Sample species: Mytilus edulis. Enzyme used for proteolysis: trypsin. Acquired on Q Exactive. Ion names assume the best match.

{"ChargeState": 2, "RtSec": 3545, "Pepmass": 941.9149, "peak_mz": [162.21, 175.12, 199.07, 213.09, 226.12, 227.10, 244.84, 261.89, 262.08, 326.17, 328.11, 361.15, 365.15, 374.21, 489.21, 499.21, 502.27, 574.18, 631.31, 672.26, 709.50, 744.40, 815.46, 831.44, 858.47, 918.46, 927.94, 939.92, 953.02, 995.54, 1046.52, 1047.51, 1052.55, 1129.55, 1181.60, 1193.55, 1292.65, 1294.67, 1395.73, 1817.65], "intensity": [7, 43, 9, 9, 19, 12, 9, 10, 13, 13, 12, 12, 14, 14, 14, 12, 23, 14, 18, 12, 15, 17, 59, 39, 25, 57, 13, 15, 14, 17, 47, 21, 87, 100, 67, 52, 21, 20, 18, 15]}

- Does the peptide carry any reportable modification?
  Yes. Modification list: oxidation on M7.

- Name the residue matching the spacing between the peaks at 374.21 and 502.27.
  The step is 128.06; glutamine (Q) has residue mass 128.06 and matches it.

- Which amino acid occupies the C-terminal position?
  Arginine (R)

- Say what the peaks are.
    175.12 y1
  199.07 b2-H2O
  328.11 b3-H2O
  361.15 NVM[+15.9949] internal
  374.21 y3
  489.21 NVM[+15.9949]Q internal
  502.27 y4
  574.18 b5-NH3
  631.31 y5
  672.26 b6-H2O
  744.40 y6
  918.46 y8
  1046.52 y9
  1129.55 y10-CH4SO
  1193.55 y10

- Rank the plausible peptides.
  ESEMNVM[+15.9949]QSSLEQAQR
Confidence in the match: 0.99

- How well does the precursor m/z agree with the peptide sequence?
  Calculation gives m/z 941.9171, hence an error of -2.4 ppm.

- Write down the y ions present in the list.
  y1, y3, y4, y5, y6, y8, y9 and y10.

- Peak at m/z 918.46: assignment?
  The peak at m/z 918.46 is the ion y8, which here means the last 8 residues (SSLEQAQR), charge 1+.

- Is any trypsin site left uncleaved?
  No.